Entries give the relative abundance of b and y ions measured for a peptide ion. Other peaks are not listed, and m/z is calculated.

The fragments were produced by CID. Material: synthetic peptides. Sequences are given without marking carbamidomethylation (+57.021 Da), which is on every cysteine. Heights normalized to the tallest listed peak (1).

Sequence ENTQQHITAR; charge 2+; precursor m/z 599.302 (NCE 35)
175.12;0.07 y1 | 244.09;0.06 b2 |
246.16;0.27 y2 | 345.14;0.10 b3 |
347.20;1.00 y3 | 363.21;0.01 y6++ |
369.66;0.03 b6++ | 426.20;0.06 b7++ |
427.24;0.13 y7++ | 460.29;0.90 y4 |
473.20;0.11 b4 | 477.76;0.70 y8++ |
512.25;0.05 b9++ | 534.78;0.55 y9++ |
725.41;0.77 y6 | 738.32;0.21 b6 |
851.40;0.51 b7 | 853.46;0.32 y7 |
952.45;0.14 b8 | 954.51;0.20 y8 |
1023.49;0.12 b9 | 1068.55;0.02 y9

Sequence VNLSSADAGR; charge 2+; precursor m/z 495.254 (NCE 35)
175.12;0.05 y1 | 214.12;0.54 b2 |
232.14;0.05 y2 | 288.64;0.08 y6++ |
303.18;0.18 y3 | 327.20;0.38 b3 |
388.70;0.17 y8++ | 414.23;0.21 b4 |
418.20;0.18 y4 | 445.72;0.09 y9++ |
489.24;0.39 y5 | 501.27;0.03 b5 |
572.30;0.06 b6 | 576.27;0.69 y6 |
663.31;1.00 y7 | 687.33;0.06 b7 |
758.37;0.04 b8 | 776.39;0.88 y8 |
815.39;0.07 b9 | 890.43;0.04 y9

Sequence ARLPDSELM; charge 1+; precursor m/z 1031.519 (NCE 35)
341.23;0.04 b3 | 553.31;1.00 b5 |
640.34;0.05 b6 | 691.30;0.12 y6 |
769.38;0.39 b7 | 804.38;0.10 y7 |
882.47;0.19 b8 | 960.48;0.02 y8

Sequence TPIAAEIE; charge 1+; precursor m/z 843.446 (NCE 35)
312.19;0.04 b3 | 383.23;0.08 b4 |
454.27;0.13 b5 | 532.26;0.05 y5 |
583.31;0.77 b6 | 645.35;0.02 y6 |
696.39;1.00 b7

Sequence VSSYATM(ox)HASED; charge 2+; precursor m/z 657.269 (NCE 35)
263.09;0.09 y2 | 350.12;0.08 y3 |
421.16;0.02 y4 | 437.20;0.02 b4 |
439.17;0.04 y8++ | 482.71;0.15 b9++ |
508.24;0.15 b5 | 520.70;0.04 y9++ |
526.23;0.10 b10++ | 558.22;0.20 y5 |
564.22;0.63 y10++ | 590.75;1.00 b11++ |
607.74;0.27 y11++ | 609.29;0.16 b6 |
705.25;0.07 y6 | 756.32;0.06 b7 |
806.30;0.52 y7 | 877.34;0.31 y8 |
893.38;0.06 b8 | 964.42;0.25 b9 |
1040.40;0.18 y9 | 1051.45;0.47 b10 |
1127.43;0.26 y10 | 1180.49;0.03 b11 |
1214.46;0.02 y11

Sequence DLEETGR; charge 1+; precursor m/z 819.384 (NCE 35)
333.19;0.14 y3 | 462.23;0.15 y4 |
487.20;0.02 b4 | 588.25;0.01 b5 |
591.27;0.02 y5 | 704.36;1.00 y6

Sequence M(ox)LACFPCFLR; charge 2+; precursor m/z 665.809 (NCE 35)
261.13;0.26 b2 | 288.20;0.08 y2 |
332.16;0.26 b3 | 346.68;0.03 y5++ |
420.22;0.02 y6++ | 435.27;0.11 y3 |
492.19;0.20 b4 | 500.23;0.08 y7++ |
535.75;0.10 y8++ | 592.29;0.06 y9++ |
595.30;0.10 y4 | 639.26;0.42 b5 |
692.35;1.00 y5 | 736.32;0.02 b6 |
839.42;0.58 y6 | 896.35;0.04 b7 |
999.45;0.89 y7 | 1043.41;0.08 b8 |
1070.49;0.71 y8 | 1156.50;0.12 b9 |
1183.58;0.04 y9

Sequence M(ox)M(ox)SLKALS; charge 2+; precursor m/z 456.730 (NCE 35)
219.13;0.05 y2 | 290.17;0.03 y3 |
295.08;0.16 b2 | 309.69;0.01 y6++ |
347.67;0.09 b6++ | 382.11;0.05 b3 |
383.21;0.06 y7++ | 404.21;1.00 b7++ |
418.27;0.08 y4 | 495.19;0.08 b4 |
531.35;0.06 y5 | 618.38;0.25 y6 |
623.29;0.09 b5 | 694.33;0.29 b6 |
765.42;0.02 y7 | 807.41;0.31 b7

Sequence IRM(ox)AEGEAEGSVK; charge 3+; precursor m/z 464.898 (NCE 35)
147.11;0.04 y1 | 209.12;0.01 b3++ |
244.64;0.04 b4++ | 246.18;0.07 y2 |
260.14;0.02 y5++ | 270.19;0.03 b2 |
295.66;0.29 y6++ | 309.16;0.46 b5++ |
333.21;0.03 y3 | 337.67;0.13 b6++ |
360.18;0.05 y7++ | 388.69;0.36 y8++ |
390.23;0.43 y4 | 402.19;0.58 b7++ |
417.23;0.06 b3 | 437.71;0.41 b8++ |
453.21;0.48 y9++ | 488.26;0.17 b4 |
502.23;0.25 b9++ | 519.28;0.61 y5 |
530.74;0.04 b10++ | 562.25;0.06 y11++ |
574.26;0.03 b11++ | 590.31;1.00 y6 |
617.31;0.48 b5 | 623.79;0.10 b12++ |
640.30;0.06 y12++ | 674.33;0.11 b6 |
719.36;0.09 y7 | 776.38;0.31 y8 |
803.37;0.14 b7 | 874.41;0.03 b8 |
905.42;0.01 y9

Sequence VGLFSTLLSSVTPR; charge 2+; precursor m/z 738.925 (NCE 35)
270.18;0.03 b3 | 272.17;0.33 y2 |
373.22;0.70 y3 | 417.25;0.05 b4 |
472.29;0.22 y4 | 504.28;0.02 b5 |
530.80;0.02 y10++ | 559.32;0.69 y5 |
604.34;0.05 y11++ | 605.33;0.04 b6 |
646.35;1.00 y6 | 660.88;0.04 y12++ |
689.39;0.03 y13++ | 718.41;0.27 b7 |
759.44;0.81 y7 | 831.50;0.38 b8 |
872.52;0.28 y8 | 918.53;0.15 b9 |
973.57;0.23 y9 | 1005.56;0.07 b10 |
1060.60;0.33 y10 | 1104.63;0.18 b11 |
1205.68;0.32 b12 | 1207.67;0.10 y11 |
1302.73;0.01 b13

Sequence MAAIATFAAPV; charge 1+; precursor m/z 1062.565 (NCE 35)
504.28;0.04 y5 | 559.29;0.02 b6 |
605.33;0.02 y6 | 676.37;0.07 y7 |
706.36;0.05 b7 | 777.40;0.22 b8 |
848.43;1.00 b9 | 860.49;0.02 y9 |
931.52;0.02 y10 | 945.49;0.34 b10

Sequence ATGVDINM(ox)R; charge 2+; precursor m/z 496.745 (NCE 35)
173.09;0.10 b2 | 175.12;0.14 y1 |
230.11;0.03 b3 | 322.15;0.09 y2 |
329.18;0.24 b4 | 332.66;0.03 y5++ |
382.19;0.10 y6++ | 410.70;0.36 y7++ |
436.20;0.40 y3 | 444.21;0.22 b5 |
461.23;0.22 y8++ | 549.28;0.28 y4 |
557.29;0.10 b6 | 664.31;1.00 y5 |
671.34;0.07 b7 | 763.38;0.09 y6 |
818.37;0.05 b8 | 820.40;0.41 y7

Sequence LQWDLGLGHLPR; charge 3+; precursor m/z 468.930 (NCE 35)
242.15;0.09 b2 | 375.22;0.01 y7++ |
431.77;0.06 y8++ | 489.28;0.03 y9++ |
579.34;0.02 y5 | 582.32;1.00 y10++ |
646.35;0.05 y11++

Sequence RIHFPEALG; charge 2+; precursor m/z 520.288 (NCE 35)
189.12;0.02 y2 | 260.16;0.06 y3 |
270.19;0.02 b2 | 277.66;0.01 b4++ |
326.19;0.02 b5++ | 389.20;0.02 y4 |
390.71;0.07 b6++ | 407.25;0.15 b3 |
426.23;1.00 b7++ | 442.24;0.05 y8++ |
482.77;0.66 b8++ | 486.26;0.17 y5 |
554.32;0.19 b4 | 633.32;0.08 y6 |
651.37;0.02 b5 | 780.42;0.03 b6 |
851.45;0.11 b7 | 883.47;0.06 y8